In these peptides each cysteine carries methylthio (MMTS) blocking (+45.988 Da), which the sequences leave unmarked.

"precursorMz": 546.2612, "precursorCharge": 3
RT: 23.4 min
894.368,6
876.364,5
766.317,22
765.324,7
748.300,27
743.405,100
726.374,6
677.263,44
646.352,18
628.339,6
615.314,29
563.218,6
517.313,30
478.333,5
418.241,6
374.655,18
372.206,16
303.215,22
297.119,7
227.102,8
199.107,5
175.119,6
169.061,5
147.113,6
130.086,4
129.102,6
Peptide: EGQEHNAQPEVDRK, 0.99
Matched intensity: 89%
Protein's organism: Saccharomyces cerevisiae
Observed mass: 1635.762 Da
Peak labels: 147.113 (y1), 303.215 (y2), 418.241 (y3), 517.313 (y4), 646.352 (y5), 743.405 (y6), 372.206 (y6^2+), 766.317 (b7), 894.368 (b8), 129.102 (y1-H2O), 130.086 (y1-NH3), 628.339 (y5-H2O), 726.374 (y6-NH3), 169.061 (b2-H2O), 297.119 (b3-H2O), 563.218 (b5-H2O), 677.263 (b6-H2O), 748.300 (b7-H2O), 374.655 (b7-H2O^2+), 876.364 (b8-H2O), 199.107 (PE-CO internal), 227.102 (PE internal)

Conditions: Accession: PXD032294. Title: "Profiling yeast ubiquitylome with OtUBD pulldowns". This one is from Saccharomyces cerevisiae. Recorded for this sample: material: whole cell lysate, affinity pulldown eluate; medium: YPD; time: mid-exponential phase. Protease used: trypsin. The peptides were measured on Q Exactive.